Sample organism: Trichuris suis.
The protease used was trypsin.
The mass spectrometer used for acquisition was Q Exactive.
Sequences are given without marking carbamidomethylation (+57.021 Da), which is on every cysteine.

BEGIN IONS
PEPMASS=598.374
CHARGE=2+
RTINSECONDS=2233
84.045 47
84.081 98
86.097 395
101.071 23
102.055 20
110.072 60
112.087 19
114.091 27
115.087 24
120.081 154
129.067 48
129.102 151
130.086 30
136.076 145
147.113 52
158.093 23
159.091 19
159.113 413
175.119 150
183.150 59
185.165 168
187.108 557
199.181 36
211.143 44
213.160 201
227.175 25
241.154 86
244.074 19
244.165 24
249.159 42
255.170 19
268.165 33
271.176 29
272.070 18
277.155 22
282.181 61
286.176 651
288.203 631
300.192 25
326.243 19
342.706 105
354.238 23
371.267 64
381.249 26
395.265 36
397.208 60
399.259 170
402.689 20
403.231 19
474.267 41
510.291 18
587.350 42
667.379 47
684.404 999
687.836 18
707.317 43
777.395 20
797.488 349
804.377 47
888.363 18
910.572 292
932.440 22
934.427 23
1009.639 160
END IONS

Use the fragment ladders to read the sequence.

With m/z 598.374 and charge 2+, the precursor has a neutral mass of 1194.733 Da.

The y ladder begins at 19.018 (water plus a proton) and is read from the C-terminus:
y1 175.119: +156.101 = R
y2 288.203: +113.084 = L/I
y3 403.231: +115.028 = D
y4 474.267: +71.036 = A
y5 587.350: +113.083 = L/I
y6 684.404: +97.054 = P
y7 797.488: +113.084 = L/I
y8 910.572: +113.084 = L/I
y9 1009.639: +99.067 = V
Step from the last y ion to MH+: 186.10 = perhaps S + V (order unknown)

The b series goes from the N-terminus, and its starting value is a proton (1.007):
b2 187.108: +186.101 = perhaps S + V (order unknown)
b3 286.176: +99.068 = V
b4 399.259: +113.083 = L/I

So far the sequence reads <186.101>VLLPLADLR, with masses in place of the unread parts. Read L as L or I.

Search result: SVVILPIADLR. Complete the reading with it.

The gap of 186.101 is SV, calculated 186.100.
Peptide mass: 1194.734 Da (calculated).

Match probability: 0.99
Peak assignments: y1 175.119, y2 288.203, y3 403.231, y4 474.267, y5 587.350, y6 684.404, y6^2 342.706, y7 797.488, y8 910.572, y9 1009.639, b2 187.108, b3 286.176, b4 399.259, y1-NH3 158.093, y2-NH3 271.176, y6-NH3 667.379, b3-H2O 268.165, b4-H2O 381.249, a2 159.113, a4 371.267, int. LP-CO 183.150, int. VI-CO 185.165, int. IL-CO 199.181, int. LP 211.143, int. VI 213.160, int. IL 227.175, int. PIA 282.181, int. VIL 326.243, int. LPIA 395.265, int. PIAD 397.208, int. PIADL 510.291, immonium L/I 86.097, immonium R-NH3 112.087